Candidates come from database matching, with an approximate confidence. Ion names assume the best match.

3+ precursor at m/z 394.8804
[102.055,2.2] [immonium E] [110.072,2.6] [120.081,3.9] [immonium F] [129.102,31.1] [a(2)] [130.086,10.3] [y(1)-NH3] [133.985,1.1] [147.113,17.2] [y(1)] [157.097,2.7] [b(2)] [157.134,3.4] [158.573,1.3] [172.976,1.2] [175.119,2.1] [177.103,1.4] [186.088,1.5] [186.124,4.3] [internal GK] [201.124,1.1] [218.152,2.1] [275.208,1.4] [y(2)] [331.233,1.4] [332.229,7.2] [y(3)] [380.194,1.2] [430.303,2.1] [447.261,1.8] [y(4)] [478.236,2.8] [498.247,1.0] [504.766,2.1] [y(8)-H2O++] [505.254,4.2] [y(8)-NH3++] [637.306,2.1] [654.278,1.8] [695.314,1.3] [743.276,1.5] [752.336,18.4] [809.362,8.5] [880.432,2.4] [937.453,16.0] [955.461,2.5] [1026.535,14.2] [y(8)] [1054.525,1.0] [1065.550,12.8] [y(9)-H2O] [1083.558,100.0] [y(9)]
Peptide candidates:
#1 VGFRFEDGKK (0.99)
Monoisotopic mass: 1181.6193 Da | Precursor error: +0.1 ppm | Share of listed intensity explained: 72% | Bonds covered: 6 of 9 | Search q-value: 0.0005 | Protein match: Large ribosomal subunit protein uL24 (rplX, P60625) | Protein's organism: Escherichia coli | Neutral mass: 1181.619 Da | Order not shown by the fragments: F3-E6

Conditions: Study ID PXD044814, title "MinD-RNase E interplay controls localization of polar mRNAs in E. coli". Material from Escherichia coli was analysed. Recorded for this sample: strain: chi1488 (minicell-producing); material: minicells (cell poles); extract: anti-GFP pull-down of MS2-GFP-bound RNA, on-bead tryptic digest. Digestion enzyme: trypsin. Spectrometer: Q Exactive Plus. Fragment peaks have been charge-reduced to 1+ wherever their charge could be determined.